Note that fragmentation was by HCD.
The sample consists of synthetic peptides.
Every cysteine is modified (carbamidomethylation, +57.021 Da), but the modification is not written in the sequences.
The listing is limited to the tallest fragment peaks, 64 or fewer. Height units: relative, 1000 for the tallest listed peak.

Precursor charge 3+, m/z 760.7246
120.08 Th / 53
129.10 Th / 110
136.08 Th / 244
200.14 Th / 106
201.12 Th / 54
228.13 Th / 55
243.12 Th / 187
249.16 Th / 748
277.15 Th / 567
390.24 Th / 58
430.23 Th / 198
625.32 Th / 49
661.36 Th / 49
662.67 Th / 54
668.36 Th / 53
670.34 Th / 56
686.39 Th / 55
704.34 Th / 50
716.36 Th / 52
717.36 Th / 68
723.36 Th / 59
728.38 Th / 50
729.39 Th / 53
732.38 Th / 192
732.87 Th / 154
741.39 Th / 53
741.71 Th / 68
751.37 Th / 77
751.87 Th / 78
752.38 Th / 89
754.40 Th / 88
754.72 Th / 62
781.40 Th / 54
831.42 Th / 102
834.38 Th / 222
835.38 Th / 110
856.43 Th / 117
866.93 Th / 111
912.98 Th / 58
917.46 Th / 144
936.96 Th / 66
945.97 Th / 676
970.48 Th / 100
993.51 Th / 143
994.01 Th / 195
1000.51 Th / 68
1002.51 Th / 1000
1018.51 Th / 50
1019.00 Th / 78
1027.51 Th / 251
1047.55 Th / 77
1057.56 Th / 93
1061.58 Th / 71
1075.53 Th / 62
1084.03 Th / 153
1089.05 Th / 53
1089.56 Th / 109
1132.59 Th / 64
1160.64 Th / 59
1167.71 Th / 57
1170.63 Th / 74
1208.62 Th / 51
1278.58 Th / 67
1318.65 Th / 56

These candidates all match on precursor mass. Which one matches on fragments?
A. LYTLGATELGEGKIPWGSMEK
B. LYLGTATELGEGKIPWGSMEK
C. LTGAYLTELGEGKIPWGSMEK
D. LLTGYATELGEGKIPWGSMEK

LYLGTATELGEGKIPWGSMEK, choice B.

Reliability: 99%
Labelled peaks: 834.38 -> y(7); 1132.59 -> y(10); 1318.65 -> y(12); 716.36 -> y(13)++; 831.42 -> y(15)++; 866.93 -> y(16)++; 917.46 -> y(17)++; 945.97 -> y(18)++; 1002.51 -> y(19)++; 1084.03 -> y(20)++; 277.15 -> b(2); 390.24 -> b(3); 129.10 -> y(1)-H2O; 1057.56 -> y(9)-H2O; 936.96 -> y(18)-H2O++; 993.51 -> y(19)-H2O++; 1075.53 -> y(20)-NH3++; 994.01 -> b(19)-H2O++; 249.16 -> a(2); 754.72 -> parent-H2O+++; 136.08 -> imm Y